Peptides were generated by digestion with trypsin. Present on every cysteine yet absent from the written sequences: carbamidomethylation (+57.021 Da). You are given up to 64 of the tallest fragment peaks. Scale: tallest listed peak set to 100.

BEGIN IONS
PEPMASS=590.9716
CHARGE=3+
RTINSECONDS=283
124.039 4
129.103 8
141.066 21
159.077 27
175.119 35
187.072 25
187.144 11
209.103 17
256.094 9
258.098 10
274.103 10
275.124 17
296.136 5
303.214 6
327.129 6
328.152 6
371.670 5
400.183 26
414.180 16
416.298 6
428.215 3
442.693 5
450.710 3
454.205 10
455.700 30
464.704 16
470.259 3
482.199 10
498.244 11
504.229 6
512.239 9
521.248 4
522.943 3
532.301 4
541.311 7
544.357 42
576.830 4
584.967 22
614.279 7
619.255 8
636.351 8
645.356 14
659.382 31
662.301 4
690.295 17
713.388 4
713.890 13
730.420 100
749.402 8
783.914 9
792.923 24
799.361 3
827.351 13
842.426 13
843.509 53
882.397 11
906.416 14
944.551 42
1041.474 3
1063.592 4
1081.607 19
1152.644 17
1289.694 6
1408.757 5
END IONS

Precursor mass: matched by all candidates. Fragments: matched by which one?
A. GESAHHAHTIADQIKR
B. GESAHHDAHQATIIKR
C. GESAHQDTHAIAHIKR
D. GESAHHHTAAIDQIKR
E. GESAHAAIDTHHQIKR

(A)

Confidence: 99%
Explained peaks: 159.077 [a2+], 175.119 [y1+], 187.072 [b2+], 209.103 [int. AH], 256.094 [b3-H2O+], 274.103 [b3+], 275.124 [int. HH], 296.136 [int. SAH], 303.214 [y2+], 327.129 [b4-H2O+], 414.180 [b8++], 416.298 [y3+], 428.215 [int. IADQ], 454.205 [a5+], 455.700 [b9-H2O++], 464.704 [b9++], 482.199 [b5+], 512.239 [b10-H2O++], 521.248 [b10++], 532.301 [y9-H2O++], 541.311 [y9++], 544.357 [y4+], 576.830 [y10++], 584.967 [precursor-H2O+++], 614.279 [b12++], 619.255 [b6+], 636.351 [y11-H2O++], 645.356 [y11++], 659.382 [y5+], 662.301 [a7+], 690.295 [b7+], 713.388 [y6-NH3+], 713.890 [y12++], 730.420 [y6+], 749.402 [y13++], 783.914 [y14-H2O++], 792.923 [y14++], 799.361 [a8+], 827.351 [b8+], 843.509 [y7+], 944.551 [y8+], 1041.474 [b10+], 1063.592 [y9-H2O+], 1081.607 [y9+], 1152.644 [y10+], 1289.694 [y11+], 1408.757 [y12-H2O+]